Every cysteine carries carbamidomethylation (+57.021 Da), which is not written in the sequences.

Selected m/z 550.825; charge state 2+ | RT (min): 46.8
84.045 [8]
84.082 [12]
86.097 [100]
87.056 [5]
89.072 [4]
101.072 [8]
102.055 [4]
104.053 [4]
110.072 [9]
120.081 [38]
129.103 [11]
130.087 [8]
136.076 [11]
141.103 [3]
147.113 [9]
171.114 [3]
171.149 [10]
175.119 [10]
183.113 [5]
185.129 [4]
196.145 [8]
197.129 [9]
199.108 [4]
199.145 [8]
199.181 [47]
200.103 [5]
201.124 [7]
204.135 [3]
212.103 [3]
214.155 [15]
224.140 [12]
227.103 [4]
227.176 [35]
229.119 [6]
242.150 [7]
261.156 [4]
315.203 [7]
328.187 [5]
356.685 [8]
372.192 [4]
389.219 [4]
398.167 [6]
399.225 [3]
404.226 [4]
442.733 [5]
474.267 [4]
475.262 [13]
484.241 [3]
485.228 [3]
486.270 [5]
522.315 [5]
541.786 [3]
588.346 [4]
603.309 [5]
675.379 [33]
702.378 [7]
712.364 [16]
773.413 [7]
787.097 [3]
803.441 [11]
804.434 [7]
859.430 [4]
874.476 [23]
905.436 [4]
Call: LLAQSLAQTR, probability 90%
Chemical formula: C47H85N15O15 | Calculated monoisotopic mass: 1099.6350 Da | Share of listed intensity explained: 49% | Backbone bonds with an ion: 7 of 9 | Precursor neutral mass: 1099.635 Da | Order taken from the database: Q8-T9
Matched peaks: 175.119 [y1], 404.226 [y3], 475.262 [y4], 588.346 [y5], 675.379 [y6], 803.441 [y7], 874.476 [y8], 227.176 [b2], 199.181 [a2], 183.113 [internal SL-H2O], 185.129 [internal LA], 200.103 [internal AQ], 201.124 [internal SL], 84.045 [Imm-Q-NH3], 86.097 [Imm-L/I], 101.072 [Imm-Q]

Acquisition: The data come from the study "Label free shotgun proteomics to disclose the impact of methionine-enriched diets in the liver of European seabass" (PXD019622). Taxonomy: Dicentrarchus labrax. Sample details: material: liver; time: 85 days of feeding. Cleavage enzyme: trypsin. MS instrument: Q Exactive.